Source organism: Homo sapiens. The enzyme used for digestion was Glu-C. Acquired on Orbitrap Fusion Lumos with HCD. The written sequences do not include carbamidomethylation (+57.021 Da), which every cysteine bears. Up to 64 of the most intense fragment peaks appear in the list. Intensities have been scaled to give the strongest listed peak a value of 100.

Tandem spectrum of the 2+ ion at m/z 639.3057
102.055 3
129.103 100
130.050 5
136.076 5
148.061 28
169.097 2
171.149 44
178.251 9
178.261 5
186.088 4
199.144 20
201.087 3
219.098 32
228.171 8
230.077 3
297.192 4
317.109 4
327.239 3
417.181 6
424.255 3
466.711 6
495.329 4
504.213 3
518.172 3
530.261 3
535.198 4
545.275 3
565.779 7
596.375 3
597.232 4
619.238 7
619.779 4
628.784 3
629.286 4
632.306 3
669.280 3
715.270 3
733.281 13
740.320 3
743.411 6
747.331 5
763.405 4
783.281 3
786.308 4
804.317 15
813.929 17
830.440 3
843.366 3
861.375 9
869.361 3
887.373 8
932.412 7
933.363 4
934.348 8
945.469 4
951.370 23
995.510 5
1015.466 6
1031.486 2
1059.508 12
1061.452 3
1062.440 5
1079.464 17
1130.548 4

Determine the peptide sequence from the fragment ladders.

With a charge of 2+, the precursor at m/z 639.3057 amounts to 1276.597 Da as a neutral molecule.

y series from the C-terminal end, starting value H2O + H+ (19.018):
y1 148.061: +129.043 = E
y2 219.098: +71.037 = A
y 535.198: +316.100 = an unassigned stretch
y 783.281: +248.083 = tentatively M(+15.99) + T, order unknown
y 951.370: +168.089 = tentatively A + P, order unknown
y 1079.464: +128.094 = K
Spacing between the final y ion and MH+: 198.14 = a mass that would fit V + V

The b series is read from the N-terminus and starts from a proton (1.007):
b2 199.144: +198.137 = a mass that would fit V + V
b3 327.239: +128.095 = K
b5 495.329: +168.090 = tentatively A + P, order unknown
b6 596.375: +101.046 = T
b7 743.411: +147.036 = M(+15.99)
b8 830.440: +87.029 = S
b9 945.469: +115.029 = a mass that would fit D
b10 1059.508: +114.039 = N
b11 1130.548: +71.040 = A
The whole peptide (MH+ - H2O) lies 129.05 above the last b ion, matching E

Sequence with mass gaps: {198.137}K{168.090}TM[+15.9949]S{115.029}NAE.

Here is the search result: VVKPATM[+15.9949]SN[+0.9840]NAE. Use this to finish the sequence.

Gap 198.137 -> VV (198.137)
Gap 168.090 -> PA (168.090)
Gap 115.029 -> N[+0.9840] (115.027)
Its calculated mass is 1276.597 Da, and the precursor gives 1276.597.

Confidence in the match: probable
Other possibilities: VVKPATM[+15.9949]SNN[+0.9840]AE (outside chance)
What each peak is under the best match: a2 = 171.15, y2 = 219.10, y1 = 148.06, y9 = 951.37, b2 = 199.14, y10 = 1079.46, b10 = 1059.51, int VK = 228.17, y9-CH4SO = 887.37, y9-NH3 = 934.35, int PATM[+15.9949]SN[+0.9840] = 619.24, b11^2 = 565.78, y10-CH4SO = 1015.47, int PATM[+15.9949] = 417.18, b7 = 743.41, y10-NH3 = 1062.44, b10-CH4SO = 995.51, y1-H2O = 130.05, y5 = 535.20, b9 = 945.47, int KPA = 297.19, y9-H2O = 933.36, b5 = 495.33, int NA = 186.09, b11 = 1130.55, int SN[+0.9840]N = 317.11, y2-H2O = 201.09, int PATM[+15.9949]S = 504.21, y5-NH3 = 518.17, imm E = 102.06, b3 = 327.24, b10^2 = 530.26, y7 = 783.28, int N[+0.9840]N = 230.08, y10-H2O = 1061.45, b8 = 830.44, b6 = 596.38, int PA = 169.10